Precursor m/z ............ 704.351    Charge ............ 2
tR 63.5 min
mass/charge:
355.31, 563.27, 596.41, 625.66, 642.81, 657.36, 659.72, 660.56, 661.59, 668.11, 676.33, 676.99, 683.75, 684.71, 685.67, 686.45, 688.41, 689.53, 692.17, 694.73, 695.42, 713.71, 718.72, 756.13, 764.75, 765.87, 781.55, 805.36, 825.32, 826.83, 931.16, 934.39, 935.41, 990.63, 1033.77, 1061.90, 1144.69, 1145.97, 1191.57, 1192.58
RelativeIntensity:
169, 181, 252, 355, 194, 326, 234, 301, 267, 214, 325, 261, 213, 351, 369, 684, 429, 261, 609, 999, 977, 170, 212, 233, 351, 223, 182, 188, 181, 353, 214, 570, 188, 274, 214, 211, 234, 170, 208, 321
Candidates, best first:
  NTMAYIGFVEEK[Label:13C(6)] (40%)
Neutral mass: 1406.687 Da
Annotated peaks:
563.27,b5-H2O+
657.36,y5+
676.33,b6-H2O+
695.42,precursor-H2O++
990.63,y8+
1192.58,y10+

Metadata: The biological source of the sample is Mus musculus. The sample: strain: TtT/GF; material: cultured cells; silac mix: vehicle (light) and TGFβ (heavy); fraction: fraction 5. Digestion enzyme: trypsin. Data were collected on LTQ Orbitrap. Expect fragment mass errors of up to 0.5 m/z.